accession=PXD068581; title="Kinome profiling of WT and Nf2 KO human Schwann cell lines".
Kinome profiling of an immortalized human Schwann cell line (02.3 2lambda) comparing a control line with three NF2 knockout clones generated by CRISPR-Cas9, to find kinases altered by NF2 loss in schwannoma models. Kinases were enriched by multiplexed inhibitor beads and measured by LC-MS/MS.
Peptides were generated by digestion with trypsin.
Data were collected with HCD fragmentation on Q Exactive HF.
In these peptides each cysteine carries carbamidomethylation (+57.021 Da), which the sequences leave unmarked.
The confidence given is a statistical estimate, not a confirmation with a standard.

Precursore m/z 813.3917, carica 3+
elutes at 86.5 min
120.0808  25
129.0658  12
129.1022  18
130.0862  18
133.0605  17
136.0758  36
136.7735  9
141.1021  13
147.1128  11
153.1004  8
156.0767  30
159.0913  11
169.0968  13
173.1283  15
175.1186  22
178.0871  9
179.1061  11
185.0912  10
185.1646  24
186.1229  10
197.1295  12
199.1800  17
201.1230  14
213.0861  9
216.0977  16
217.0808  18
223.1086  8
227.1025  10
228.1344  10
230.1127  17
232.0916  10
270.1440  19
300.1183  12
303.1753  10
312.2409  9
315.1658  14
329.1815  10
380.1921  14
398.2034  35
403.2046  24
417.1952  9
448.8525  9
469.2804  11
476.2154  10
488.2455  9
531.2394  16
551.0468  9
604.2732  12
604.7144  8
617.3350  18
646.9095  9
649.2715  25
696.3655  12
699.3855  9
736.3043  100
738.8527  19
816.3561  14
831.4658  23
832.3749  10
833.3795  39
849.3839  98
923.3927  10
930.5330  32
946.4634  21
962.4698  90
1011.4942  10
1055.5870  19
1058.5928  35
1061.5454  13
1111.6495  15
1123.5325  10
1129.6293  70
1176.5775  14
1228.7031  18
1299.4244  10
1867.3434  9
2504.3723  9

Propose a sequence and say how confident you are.
LSQM[Oxidation]QTQISETNVILSMDNNR 0.99

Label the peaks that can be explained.
- a2, 173.1283
- y1, 175.1186
- b2, 201.1230
- internal TNV, 315.1658
- b3, 329.1815
- y3, 403.2046
- b4, 476.2154
- b5, 604.2732
- y5, 649.2715
- y6, 736.3043
- b7-NH3, 816.3561
- b7, 833.3795
- y7, 849.3839
- b8, 946.4634
- y8, 962.4698
- y9, 1061.5454